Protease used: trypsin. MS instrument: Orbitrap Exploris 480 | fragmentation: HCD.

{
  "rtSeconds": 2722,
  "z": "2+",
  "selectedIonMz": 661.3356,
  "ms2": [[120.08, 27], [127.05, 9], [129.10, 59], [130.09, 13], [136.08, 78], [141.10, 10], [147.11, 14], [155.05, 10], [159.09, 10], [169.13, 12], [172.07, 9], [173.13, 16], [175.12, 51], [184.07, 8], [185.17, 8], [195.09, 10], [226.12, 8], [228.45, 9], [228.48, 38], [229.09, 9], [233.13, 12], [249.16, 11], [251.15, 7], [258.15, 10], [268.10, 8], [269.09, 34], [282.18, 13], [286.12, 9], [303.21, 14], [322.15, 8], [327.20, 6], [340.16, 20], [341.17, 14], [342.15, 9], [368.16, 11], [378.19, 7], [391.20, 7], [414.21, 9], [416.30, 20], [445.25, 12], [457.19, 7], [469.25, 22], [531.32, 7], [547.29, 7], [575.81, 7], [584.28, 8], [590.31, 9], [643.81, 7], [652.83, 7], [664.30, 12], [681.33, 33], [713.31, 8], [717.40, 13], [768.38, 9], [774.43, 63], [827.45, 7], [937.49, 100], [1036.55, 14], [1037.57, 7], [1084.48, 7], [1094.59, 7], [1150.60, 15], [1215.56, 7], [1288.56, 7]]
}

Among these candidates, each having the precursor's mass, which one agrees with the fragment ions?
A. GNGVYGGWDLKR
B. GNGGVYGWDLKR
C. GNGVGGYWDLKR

Answer: B, GNGGVYGWDLKR. Number of matched b and y ions: 11 for A, 15 for B and 12 for C.

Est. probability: 99%
What each peak is: {"imm Y": 136.08, "b2-17": 155.05, "imm W": 159.09, "b2": 172.07, "y1": 175.12, "b3": 229.09, "b4-18": 268.10, "b4-17": 269.09, "b4": 286.12, "y2": 303.21, "b5-17": 368.16, "y3": 416.30, "y7^2": 469.25, "y4": 531.32, "y9^2": 547.29, "y10^2": 575.81, "p-17^2": 652.83, "y5": 717.40, "y6": 774.43, "y7": 937.49, "y8": 1036.55, "y10": 1150.60}